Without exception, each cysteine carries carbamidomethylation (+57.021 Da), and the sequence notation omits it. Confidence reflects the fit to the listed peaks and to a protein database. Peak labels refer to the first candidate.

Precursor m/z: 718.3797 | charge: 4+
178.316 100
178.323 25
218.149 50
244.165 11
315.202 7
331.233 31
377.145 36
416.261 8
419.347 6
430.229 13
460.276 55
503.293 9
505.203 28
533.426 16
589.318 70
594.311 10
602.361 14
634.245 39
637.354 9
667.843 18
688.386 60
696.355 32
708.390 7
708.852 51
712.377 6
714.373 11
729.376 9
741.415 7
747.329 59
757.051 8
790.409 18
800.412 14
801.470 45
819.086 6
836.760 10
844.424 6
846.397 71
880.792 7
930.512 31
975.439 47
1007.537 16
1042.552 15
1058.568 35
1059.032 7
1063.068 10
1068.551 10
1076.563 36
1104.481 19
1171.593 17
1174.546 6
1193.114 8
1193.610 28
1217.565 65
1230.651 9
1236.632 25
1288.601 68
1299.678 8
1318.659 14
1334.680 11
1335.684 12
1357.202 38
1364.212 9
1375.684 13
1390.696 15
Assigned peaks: 416.26 y4 | 503.29 y5 | 602.36 y6 | 1299.68 z25^2 | 712.38 b7 | 1230.65 c12 | 1193.11 c23^2 | 1236.63 c24^2 | 1357.20 c27^2
First choice: AGQWVVAIGSPFGFDHTVTQGIVSAIGR (90%)
Precursor error: +0.8 ppm; Matched intensity: 8%; Backbone bonds with an ion: 7 of 27; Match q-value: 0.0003; Observed mass: 2869.490 Da

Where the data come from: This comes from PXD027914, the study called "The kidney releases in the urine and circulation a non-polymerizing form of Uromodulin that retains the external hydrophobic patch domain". Conditions of this sample: organism: Homo sapiens; method: Orbitrap Fusion Lumos, trypsin digest, EThcD. The proteins underwent trypsin digestion. The peptide ions were fragmented by EThcD.